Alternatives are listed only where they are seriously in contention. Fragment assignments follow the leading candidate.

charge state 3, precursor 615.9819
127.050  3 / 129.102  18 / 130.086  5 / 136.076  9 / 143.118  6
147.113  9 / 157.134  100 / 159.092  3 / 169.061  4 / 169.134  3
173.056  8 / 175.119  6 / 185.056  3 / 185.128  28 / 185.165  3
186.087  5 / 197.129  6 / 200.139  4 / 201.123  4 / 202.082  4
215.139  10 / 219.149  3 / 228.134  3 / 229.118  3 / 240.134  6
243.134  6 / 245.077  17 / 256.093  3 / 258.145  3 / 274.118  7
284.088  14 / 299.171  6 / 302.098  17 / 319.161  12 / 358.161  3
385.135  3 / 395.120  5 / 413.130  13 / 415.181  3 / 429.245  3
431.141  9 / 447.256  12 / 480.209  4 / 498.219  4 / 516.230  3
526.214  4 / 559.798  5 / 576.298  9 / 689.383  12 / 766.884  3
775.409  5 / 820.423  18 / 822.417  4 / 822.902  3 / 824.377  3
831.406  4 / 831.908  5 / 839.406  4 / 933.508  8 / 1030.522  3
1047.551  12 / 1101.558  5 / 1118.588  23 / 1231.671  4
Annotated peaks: 147.113 is y1+; 319.161 is y3+; 447.256 is y4+; 576.298 is y5+; 689.383 is y6+; 820.423 is y7+; 933.508 is y8+; 1047.551 is y9+; 1118.588 is y10+; 559.798 is y10++; 1231.671 is y11+; 766.884 is y14++; 831.406 is y15++; 185.128 is b2+; 129.102 is y1-H2O+; 130.086 is y1-NH3+; 429.245 is y4-H2O+; 1030.522 is y9-NH3+; 1101.558 is y10-NH3+; 157.134 is a2+; 173.056 is internal-GD; 186.087 is internal-AN; 200.139 is internal-NL-CO; 215.139 is internal-IE-CO; 228.134 is internal-NL; 240.134 is internal-EK-H2O; 243.134 is internal-IE; 245.077 is internal-DE; 258.145 is internal-EK; 284.088 is internal-EGD-H2O; 299.171 is internal-IAN; 302.098 is internal-EGD; 358.161 is internal-DEI; 415.181 is internal-IEGD; 431.141 is internal-EGDE; 831.908 is y15++ 13C
Candidates: {"AIEGDEIANLMLEKGDK": "secure"}
Molecular formula: C78H132N20O29S; Precursor mass error: +2.6 ppm; Bond coverage: 12 of 16; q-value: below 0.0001; Neutral mass: 1844.924 Da

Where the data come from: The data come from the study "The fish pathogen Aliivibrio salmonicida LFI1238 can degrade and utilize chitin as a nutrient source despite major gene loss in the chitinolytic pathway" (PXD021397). Sampled organism(s): Aliivibrio salmonicida LFI1238. Sample conditions: strain: LFI1238; medium: minimal medium with 1% beta-chitin as sole carbon source; time: mid-exponential phase. Protease used: trypsin. Spectra from Q Exactive, fragmentation method HCD.